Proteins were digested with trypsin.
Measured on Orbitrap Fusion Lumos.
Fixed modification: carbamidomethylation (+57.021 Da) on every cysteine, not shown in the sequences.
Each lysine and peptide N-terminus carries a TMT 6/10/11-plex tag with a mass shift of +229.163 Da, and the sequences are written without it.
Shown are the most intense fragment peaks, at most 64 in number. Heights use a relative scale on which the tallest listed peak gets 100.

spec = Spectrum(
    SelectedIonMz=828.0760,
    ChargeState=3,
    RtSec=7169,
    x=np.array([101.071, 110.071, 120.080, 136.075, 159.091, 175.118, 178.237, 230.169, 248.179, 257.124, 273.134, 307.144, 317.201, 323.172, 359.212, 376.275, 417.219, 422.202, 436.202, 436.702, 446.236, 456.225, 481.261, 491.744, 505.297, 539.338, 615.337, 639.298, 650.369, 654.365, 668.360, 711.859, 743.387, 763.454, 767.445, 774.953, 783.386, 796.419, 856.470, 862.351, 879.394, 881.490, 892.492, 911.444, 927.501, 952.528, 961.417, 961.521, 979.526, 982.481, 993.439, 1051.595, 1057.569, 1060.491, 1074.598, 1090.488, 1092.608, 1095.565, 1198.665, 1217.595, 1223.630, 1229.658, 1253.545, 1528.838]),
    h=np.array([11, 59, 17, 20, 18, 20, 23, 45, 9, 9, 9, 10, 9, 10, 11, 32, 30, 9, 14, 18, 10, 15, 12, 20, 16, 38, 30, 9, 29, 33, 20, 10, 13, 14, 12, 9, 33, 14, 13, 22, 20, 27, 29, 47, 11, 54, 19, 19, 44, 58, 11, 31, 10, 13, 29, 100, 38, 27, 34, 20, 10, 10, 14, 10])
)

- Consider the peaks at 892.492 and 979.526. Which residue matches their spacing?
  For a gap of 87.034, the match is serine (S), with residue mass 87.032.

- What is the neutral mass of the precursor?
  Mass (neutral) 2481.206 Da, computed as (m/z − 1.00728) × 3.

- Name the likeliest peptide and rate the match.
  SYGLLESIHYPNPYSDNQR, 99%

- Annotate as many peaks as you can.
  1090.488 (y9) | 110.071 (imm(H)) | 230.169 (whole tag) | 979.526 (b7) | 1092.608 (b8) | 615.337 (b9^2) | 417.219 (y3) | 1074.598 (b8-H2O) | 650.369 (b4) | 892.492 (b6) | 136.075 (imm(Y)) | 175.118 (y1) | 879.394 (y7) | 961.521 (b7-H2O) | 1253.545 (y10) | 763.454 (b5) | 101.071 (imm(Q)) | 993.439 (y8) | 1229.658 (b9) | 317.201 (b1)